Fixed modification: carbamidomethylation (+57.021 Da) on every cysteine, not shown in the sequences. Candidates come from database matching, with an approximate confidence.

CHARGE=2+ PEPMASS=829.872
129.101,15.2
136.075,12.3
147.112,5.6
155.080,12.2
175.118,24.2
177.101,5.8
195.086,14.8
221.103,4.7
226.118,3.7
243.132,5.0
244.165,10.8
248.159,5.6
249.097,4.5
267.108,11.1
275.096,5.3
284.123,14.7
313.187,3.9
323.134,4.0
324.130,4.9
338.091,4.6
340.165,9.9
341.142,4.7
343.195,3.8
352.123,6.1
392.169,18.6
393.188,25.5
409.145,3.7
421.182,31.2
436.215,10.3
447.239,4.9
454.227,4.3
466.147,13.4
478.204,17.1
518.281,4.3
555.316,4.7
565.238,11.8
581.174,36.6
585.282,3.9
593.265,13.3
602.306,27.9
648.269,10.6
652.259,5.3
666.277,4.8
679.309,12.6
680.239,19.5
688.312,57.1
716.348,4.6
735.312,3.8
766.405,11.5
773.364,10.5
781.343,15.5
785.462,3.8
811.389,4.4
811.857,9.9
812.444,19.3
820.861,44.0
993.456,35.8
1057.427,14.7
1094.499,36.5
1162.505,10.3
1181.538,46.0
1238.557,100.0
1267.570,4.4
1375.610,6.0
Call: PGEHGSTYGGNPLGCR, 99%
PTMs: only the fixed ones
Theoretical neutral mass: 1657.7267 Da
Explained intensity: 69%
Protein's organism: Mus musculus
Observed mass: 1657.729 Da
Matched peaks: 175.118 (y1), 392.169 (y3), 602.306 (y5), 716.348 (y6), 773.364 (y7), 993.456 (y9), 1094.499 (y10), 1181.538 (y11), 1238.557 (y12), 1375.610 (y13), 688.312 (y13^2), 781.343 (y15^2), 155.080 (b2), 284.123 (b3), 421.182 (b4), 478.204 (b5), 565.238 (b6), 666.277 (b7), 1057.427 (b11), 1267.570 (b13), 585.282 (y5-17), 679.309 (y13-18^2), 648.269 (b7-18), 393.188 (a4), 820.861 (precursor-18^2), 195.086 (internal HG), 249.097 (internal EH-18), 267.108 (internal EH), 324.130 (internal GEH), 136.075 (Y immonium)

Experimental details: Organism(s): Mus musculus. Proteolysis: trypsin. The mass spectrometer used was Q Exactive Plus, with HCD as the fragmentation method.